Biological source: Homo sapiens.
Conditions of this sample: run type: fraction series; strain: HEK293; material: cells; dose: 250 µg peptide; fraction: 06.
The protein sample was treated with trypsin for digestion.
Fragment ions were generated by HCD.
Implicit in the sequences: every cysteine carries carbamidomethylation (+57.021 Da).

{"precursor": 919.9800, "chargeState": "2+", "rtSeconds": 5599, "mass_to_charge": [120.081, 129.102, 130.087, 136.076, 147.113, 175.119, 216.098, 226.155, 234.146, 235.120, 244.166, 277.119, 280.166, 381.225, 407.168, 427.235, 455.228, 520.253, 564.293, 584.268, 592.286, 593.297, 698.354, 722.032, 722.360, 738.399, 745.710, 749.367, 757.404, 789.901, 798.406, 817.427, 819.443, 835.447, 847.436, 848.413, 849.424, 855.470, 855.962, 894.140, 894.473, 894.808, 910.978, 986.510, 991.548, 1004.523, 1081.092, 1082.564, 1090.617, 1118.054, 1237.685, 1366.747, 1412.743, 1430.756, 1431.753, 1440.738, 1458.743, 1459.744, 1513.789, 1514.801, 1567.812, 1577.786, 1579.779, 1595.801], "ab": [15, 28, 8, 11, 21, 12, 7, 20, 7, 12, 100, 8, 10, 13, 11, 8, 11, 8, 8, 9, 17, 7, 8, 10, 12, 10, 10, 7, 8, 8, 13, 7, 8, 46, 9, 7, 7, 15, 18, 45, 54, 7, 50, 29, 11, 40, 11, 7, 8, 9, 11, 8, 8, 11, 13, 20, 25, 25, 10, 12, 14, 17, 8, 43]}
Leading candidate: EPVFEFVRPPPYHPK
How sure: 99%
Runners-up: none in contention
Calculated mass: 1837.9515 Da
Precursor error: -3.3 ppm
Explained intensity: 68%
Protein match: Large ribosomal subunit protein mL38 (MRPL38, Q96DV4)
Protein positions: 339-353
Order not fixed by the main ion series: P2-V3, F4-E5, P10-Y12
Identified fragments: y1+ at 147.113, y2+ at 244.166, y3+ at 381.225, y6+ at 738.399, y7+ at 835.447, y8+ at 991.548, y9+ at 1090.617, y10+ at 1237.685, y12+ at 1513.789, y12++ at 757.404, y14++ at 855.470, b7+ at 848.413, b8+ at 1004.523, b12+ at 1458.743, b13+ at 1595.801, b13++ at 798.406, y1-H2O+ at 129.102, y1-NH3+ at 130.087, y2-H2O+ at 226.155, b4-H2O+ at 455.228, b5-H2O+ at 584.268, b8-H2O+ at 986.510, b12-H2O+ at 1440.738, b13-H2O+ at 1577.786, a12+ at 1430.756, a13+ at 1567.812, parent-H2O++ at 910.978, HP internal at 235.120, FE internal at 277.119, PPPYH internal at 592.286, imm F at 120.081, imm Y at 136.076, a12+ M+1 at 1431.753, b12+ M+1 at 1459.744, y12+ M+1 at 1514.801